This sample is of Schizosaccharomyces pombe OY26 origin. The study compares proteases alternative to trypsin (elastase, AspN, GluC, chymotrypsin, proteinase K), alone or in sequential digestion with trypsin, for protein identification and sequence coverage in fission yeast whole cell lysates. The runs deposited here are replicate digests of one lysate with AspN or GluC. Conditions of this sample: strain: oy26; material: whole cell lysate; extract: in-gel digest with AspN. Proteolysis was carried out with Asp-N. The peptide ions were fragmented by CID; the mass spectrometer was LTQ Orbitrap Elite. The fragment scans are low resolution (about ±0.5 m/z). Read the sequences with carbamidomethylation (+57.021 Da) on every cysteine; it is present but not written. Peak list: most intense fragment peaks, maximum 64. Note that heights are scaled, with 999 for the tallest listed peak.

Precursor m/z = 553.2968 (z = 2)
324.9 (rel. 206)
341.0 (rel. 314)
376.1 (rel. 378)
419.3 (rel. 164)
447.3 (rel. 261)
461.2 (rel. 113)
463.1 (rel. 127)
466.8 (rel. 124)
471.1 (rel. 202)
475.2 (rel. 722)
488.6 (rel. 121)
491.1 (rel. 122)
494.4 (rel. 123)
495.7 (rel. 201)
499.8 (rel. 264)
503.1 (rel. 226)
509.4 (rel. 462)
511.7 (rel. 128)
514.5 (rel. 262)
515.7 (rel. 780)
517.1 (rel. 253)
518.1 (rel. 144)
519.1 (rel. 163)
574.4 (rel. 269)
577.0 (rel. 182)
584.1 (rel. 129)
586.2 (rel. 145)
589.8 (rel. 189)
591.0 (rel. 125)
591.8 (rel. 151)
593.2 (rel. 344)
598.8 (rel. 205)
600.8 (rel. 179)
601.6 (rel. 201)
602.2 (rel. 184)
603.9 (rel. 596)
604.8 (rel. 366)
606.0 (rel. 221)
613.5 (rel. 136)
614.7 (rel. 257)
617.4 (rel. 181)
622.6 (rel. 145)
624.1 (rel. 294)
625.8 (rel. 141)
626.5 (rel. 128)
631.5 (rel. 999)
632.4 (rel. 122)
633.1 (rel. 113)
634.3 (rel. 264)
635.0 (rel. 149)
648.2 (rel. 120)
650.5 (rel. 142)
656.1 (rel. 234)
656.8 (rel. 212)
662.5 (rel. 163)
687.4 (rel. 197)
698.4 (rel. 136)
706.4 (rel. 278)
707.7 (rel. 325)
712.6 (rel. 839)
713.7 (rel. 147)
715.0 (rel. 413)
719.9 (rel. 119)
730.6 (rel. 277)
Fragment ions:
419.3 y4
631.5 y6 +VI
730.6 y7 +V
376.1 b3 +DPY
475.2 b4 +V
574.4 b5 +V
687.4 b6 +I
447.3 a4 or y8^2
632.4 y6 isotope
Likeliest peptide: DPYVVIKNSA
Confidence: 0.99
Also possible: -
Modified residues: none
Intensity explained: 21%
Bonds covered: 4 of 9
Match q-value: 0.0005
Protein match: Uncharacterized protein PYUK71.03c (SPAPYUK71.03c, Q9UT00)
Organism: Schizosaccharomyces pombe
Order not shown by the fragments: D1-Y3, K7-A10